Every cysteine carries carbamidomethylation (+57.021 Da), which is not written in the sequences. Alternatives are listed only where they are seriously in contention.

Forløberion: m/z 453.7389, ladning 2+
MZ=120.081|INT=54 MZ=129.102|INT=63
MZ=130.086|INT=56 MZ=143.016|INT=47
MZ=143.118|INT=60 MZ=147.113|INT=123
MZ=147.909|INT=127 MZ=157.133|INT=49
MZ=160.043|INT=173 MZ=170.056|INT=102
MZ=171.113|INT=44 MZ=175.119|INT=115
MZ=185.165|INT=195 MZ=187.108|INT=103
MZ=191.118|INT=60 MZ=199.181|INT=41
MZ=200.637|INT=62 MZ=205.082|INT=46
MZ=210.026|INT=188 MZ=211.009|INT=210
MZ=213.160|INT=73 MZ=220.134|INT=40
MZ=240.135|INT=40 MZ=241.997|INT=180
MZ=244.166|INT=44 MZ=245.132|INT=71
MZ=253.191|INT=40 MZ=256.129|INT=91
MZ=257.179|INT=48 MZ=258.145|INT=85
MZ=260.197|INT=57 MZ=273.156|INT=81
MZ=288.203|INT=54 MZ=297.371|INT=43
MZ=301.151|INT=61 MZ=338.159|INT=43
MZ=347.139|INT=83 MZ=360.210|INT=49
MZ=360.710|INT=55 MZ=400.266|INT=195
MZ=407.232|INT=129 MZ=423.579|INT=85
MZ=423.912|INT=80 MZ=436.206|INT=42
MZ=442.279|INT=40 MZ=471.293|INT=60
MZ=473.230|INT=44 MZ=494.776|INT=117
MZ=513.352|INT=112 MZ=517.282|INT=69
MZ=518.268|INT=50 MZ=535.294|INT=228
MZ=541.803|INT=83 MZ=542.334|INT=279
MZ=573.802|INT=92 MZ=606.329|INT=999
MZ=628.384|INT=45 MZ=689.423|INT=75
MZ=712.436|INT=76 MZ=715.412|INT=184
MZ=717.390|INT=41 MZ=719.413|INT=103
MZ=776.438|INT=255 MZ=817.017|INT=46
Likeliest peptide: [+43.0058]-SGLAQM[+15.9949]LK
Confidence: strong, 90%
Mods: carbamylation on the N-terminus and oxidation on M6; Mass error: -0.9 ppm; Explained intensity: 44%; Cleavages seen: 7 of 7; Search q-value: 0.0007; Source protein: Pyridoxal 5'-phosphate synthase subunit PdxS (pdxS, Q3ZZB8); Position in protein: 10-17; Organism: Dehalococcoides mccartyi; Precursor neutral mass: 905.463 Da
Ions assigned:
129.102	y1-H2O+
130.086	y1-NH3+
147.113	y1+
170.056	b2-H2O+
260.197	y2+
273.156	a3+
301.151	b3+
347.139	internal AQM[+15.9949]
360.210	y6++
407.232	y3+
471.293	y4-CH4SO+
517.282	y4-H2O+
518.268	y4-NH3+
535.294	y4+
542.334	y5-CH4SO+
606.329	y5+
712.436	y7-CH4SO+
719.413	y6+
776.438	y7+

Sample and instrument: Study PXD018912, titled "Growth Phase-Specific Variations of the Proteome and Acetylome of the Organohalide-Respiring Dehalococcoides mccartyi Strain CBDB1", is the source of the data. Biological source: Dehalococcoides mccartyi CBDB1. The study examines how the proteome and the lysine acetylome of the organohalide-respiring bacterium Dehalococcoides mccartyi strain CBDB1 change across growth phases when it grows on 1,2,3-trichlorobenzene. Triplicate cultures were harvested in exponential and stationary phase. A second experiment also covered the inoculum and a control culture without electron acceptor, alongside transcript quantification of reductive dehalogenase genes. Experimental condition: strain: CBDB1; material: cells; medium: carbonate-buffered synthetic medium with acetate, hydrogen and 1,2,3-trichlorobenzene. Digestion of the proteins employed trypsin.